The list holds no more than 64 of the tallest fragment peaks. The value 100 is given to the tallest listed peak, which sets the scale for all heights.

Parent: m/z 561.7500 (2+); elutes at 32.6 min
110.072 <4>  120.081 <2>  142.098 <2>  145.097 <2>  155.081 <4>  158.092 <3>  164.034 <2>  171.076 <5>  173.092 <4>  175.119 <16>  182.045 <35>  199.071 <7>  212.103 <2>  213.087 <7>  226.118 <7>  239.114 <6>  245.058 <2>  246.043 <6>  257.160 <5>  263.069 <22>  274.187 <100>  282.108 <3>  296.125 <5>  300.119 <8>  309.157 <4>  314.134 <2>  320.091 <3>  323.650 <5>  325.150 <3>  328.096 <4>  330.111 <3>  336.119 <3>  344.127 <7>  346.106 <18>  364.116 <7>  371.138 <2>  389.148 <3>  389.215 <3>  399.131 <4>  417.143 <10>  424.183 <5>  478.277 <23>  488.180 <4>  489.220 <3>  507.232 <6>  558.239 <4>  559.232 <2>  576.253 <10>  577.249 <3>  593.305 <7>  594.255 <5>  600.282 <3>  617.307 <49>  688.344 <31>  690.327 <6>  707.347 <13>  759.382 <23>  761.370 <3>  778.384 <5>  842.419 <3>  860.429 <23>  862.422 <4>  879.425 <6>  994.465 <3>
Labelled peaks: {"145.097": "TA-CO internal", "155.081": "TA-H2O internal", "158.092": "y(1)-NH3", "173.092": "TA internal", "175.119": "y(1)", "199.071": "b(2)-CH4SO", "245.058": "b(2)-H2O", "257.160": "y(2)-NH3", "263.069": "b(2)", "274.187": "y(2)", "300.119": "b(3)-CH4SO", "309.157": "y(5)++", "336.119": "a(3)", "344.127": "PMD internal", "346.106": "b(3)-H2O", "364.116": "b(3)", "389.215": "y(3)", "417.143": "b(4)-H2O", "488.180": "b(5)-H2O", "600.282": "y(5)-NH3", "617.307": "y(5)", "688.344": "y(6)", "759.382": "y(7)", "842.419": "y(8)-H2O", "860.429": "y(8)"}
What it could be: {"DM[+15.9949]TAAPMDVR": "high"}
Modified residues: oxidation on M2 | Theoretical neutral mass: 1121.4845 Da | Explained intensity: 62% | Backbone bonds with an ion: 7 of 9 | Protein match: Replication protein A 32 kDa subunit (RPA2, P15927) | Organism: Homo sapiens | Order taken from the database: D1-M2, P6-M7

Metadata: The sample under study is from Homo sapiens. Spectra were acquired by HCD fragmentation.